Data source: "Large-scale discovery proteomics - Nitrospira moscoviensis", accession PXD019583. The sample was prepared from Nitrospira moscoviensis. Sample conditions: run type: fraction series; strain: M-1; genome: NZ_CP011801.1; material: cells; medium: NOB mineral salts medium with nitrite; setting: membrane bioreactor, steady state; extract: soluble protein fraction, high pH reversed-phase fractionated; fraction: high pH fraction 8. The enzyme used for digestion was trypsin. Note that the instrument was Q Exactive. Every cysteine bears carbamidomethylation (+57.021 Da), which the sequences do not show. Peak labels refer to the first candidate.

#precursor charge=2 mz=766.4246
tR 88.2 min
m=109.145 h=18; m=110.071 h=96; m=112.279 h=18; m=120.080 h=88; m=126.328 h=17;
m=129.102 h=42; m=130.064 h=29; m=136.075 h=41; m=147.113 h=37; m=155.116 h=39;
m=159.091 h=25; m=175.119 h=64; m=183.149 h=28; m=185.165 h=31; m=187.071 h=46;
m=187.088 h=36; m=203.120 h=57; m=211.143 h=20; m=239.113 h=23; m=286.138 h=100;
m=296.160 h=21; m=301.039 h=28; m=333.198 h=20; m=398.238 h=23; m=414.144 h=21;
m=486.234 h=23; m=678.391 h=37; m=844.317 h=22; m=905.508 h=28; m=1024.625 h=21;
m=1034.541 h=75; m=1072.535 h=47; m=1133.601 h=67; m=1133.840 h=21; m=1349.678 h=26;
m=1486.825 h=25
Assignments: 175.12 y1 +R; 678.39 y6; 187.07 b2 +GE; 286.14 b3 +V; 120.08 immonium F
Matches:
* GEVLVEQVSFVLGR	90%
Modified residues: none
Chemical formula: C69H114N18O21
Explained intensity: 25%
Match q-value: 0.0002
Order taken from the database: G1-E2, L4-V8, S9-G13